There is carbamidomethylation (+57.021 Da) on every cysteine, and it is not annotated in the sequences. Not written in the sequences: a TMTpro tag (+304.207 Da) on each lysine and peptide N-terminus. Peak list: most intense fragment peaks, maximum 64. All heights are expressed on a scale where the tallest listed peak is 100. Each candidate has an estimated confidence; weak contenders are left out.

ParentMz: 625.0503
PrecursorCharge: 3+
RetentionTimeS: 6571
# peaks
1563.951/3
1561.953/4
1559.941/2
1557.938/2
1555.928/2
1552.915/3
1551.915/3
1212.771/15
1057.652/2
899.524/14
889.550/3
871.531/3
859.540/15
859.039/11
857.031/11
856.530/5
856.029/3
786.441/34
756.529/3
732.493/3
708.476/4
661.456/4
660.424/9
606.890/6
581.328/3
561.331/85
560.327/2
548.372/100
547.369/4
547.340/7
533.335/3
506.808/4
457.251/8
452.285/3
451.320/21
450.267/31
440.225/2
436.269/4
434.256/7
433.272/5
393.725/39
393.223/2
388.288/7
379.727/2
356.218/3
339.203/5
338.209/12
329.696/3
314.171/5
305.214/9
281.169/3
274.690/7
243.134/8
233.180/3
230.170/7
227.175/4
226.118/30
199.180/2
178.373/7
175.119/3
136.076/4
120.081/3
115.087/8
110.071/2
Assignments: 451.320 (y1 +K), 548.372 (y2 +P), 274.690 (y2++), 661.456 (y3 +I), 732.493 (y4 +A), 433.272 (b2 +GA), 561.331 (b3 +Q), 786.441 (b5 +PQ), 899.524 (b6 +I), 533.335 (a3), 871.531 (a6), 199.180 (int(IL-CO)), 226.118 (int(QP)), 227.175 (int(IL)), 243.134 (int(LE)), 314.171 (int(LEA)), 338.209 (int(ILE-H2O)), 339.203 (int(PQI)), 356.218 (int(ILE)), 452.285 (int(PQIL)), 581.328 (int(PQILE)), 305.214 (cleaved tag)
Candidates, best first:
1) GAQPQILEAIPK - high
Calculated monoisotopic mass: 1872.1330 Da
Precursor error: -2.1 ppm
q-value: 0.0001
Source protein: Glutamate-rich protein 5 (Erich5, Q8K0S2)
Position in protein: 197-208
Species: Mus musculus
Observed mass: 1872.129 Da
Residues whose order the peaks leave open: G1-A2, P4-Q5, L7-E8

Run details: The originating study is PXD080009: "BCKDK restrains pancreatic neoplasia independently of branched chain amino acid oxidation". The sample was sourced from Mus musculus. Sample conditions: material: pancreas tissue; extract: phosphopeptide enrichment (Fe-NTA). Digestion enzyme: trypsin. The spectra come from Orbitrap Fusion Lumos, and fragmentation was by HCD.